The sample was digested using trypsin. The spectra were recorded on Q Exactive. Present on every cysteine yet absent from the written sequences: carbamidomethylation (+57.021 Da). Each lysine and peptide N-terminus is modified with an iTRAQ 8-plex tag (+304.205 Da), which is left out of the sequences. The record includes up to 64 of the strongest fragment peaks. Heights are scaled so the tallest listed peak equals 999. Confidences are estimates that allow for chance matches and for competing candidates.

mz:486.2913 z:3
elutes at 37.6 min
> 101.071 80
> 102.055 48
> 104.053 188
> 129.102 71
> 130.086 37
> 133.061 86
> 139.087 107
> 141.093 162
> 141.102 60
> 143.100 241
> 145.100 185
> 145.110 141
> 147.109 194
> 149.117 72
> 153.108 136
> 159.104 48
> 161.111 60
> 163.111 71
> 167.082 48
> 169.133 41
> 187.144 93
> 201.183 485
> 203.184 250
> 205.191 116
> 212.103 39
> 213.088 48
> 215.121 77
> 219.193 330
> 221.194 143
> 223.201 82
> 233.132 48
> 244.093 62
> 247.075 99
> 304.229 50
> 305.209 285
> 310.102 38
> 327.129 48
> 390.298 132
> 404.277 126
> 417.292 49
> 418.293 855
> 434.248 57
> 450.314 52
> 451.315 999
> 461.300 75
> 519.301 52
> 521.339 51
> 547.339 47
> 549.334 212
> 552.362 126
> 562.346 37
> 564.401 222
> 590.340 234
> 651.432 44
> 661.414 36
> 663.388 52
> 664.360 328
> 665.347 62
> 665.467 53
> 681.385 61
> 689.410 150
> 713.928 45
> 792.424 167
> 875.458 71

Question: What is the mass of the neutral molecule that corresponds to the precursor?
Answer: First m/z − 1.00728, then × 3: 1455.852 Da.

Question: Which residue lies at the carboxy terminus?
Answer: Lysine [K].

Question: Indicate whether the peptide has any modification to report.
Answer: No, none.

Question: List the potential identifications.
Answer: IMDQTLK
Probability: 99%

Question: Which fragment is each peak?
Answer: 101.071 -> imm Q | 104.053 -> imm M | 305.209 -> intact tag | 390.298 -> a1 | 418.293 -> b1 | 451.315 -> y1 | 521.339 -> a2 | 549.334 -> b2 | 564.401 -> y2 | 664.360 -> b3 | 792.424 -> b4 | 875.458 -> b5-18

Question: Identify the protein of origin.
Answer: Isoform 3 of Tropomyosin alpha-1 chain (TPM1, P09493-3), residues 199 to 205 (not unique: other genes encoding it, 1).